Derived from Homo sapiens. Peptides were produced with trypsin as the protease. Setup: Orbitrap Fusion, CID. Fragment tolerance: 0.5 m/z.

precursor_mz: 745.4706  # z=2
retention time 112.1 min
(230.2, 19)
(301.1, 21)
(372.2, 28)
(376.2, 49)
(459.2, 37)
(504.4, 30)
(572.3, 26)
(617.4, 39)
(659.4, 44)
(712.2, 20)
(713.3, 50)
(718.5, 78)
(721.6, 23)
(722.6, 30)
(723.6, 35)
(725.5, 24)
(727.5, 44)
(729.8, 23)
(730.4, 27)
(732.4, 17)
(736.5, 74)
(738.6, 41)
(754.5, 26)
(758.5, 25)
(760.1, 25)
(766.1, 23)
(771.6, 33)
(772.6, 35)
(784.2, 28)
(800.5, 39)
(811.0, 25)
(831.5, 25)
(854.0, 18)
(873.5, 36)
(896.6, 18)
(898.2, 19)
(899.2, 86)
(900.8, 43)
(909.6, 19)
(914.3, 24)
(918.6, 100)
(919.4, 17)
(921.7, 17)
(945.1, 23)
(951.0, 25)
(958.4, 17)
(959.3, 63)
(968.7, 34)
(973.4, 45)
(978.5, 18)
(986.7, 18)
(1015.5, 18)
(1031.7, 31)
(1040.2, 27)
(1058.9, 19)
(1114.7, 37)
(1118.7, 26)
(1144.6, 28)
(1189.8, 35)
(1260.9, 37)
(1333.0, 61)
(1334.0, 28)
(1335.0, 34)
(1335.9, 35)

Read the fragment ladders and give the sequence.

The neutral mass calculated from the precursor m/z 745.4706 and charge 2+ is 1488.927 Da.

y ladder from the C-terminus, baseline water + proton = 19.018:
y1 376.2: +357.2 = K(+229.16)
y2 504.4: +128.2 = Q
y3 617.4: +113.0 = L/I
y4 718.5: +101.1 = T
y5 831.5: +113.0 = L/I
y6 918.6: +87.1 = S
y7 1031.7: +113.1 = L/I
y8 1118.7: +87.0 = S
y9 1189.8: +71.1 = A
Delta (MH+ - last y): 300.1 = A with the terminal +229.16

b series, N-terminal end first, starting from the mass of a proton (1.007):
b1 301.1: +300.1 = A with the terminal +229.16
b2 372.2: +71.1 = A
b3 459.2: +87.0 = S
b4 572.3: +113.1 = L/I
b5 659.4: +87.1 = S
b6 772.6: +113.2 = L/I
b7 873.5: +100.9 = T
b8 986.7: +113.2 = L/I
b9 1114.7: +128.0 = Q
From the last b ion to the whole peptide (MH+ - H2O): 357.2 = K(+229.16)

The spectrum is assigned to (+229.16)-AASLSLTLQK(+229.16), calculated mass 1488.928 Da. The ladders do not distinguish L from I.

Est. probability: 0.99
Identified fragments:
376.2,y1
504.4,y2
617.4,y3
718.5,y4
831.5,y5
918.6,y6
1031.7,y7
1118.7,y8
1189.8,y9
301.1,b1
372.2,b2
459.2,b3
572.3,b4
659.4,b5
772.6,b6
873.5,b7
986.7,b8
1114.7,b9
754.5,b6-H2O
736.5,precursor-H2O^2
919.4,y6 isotope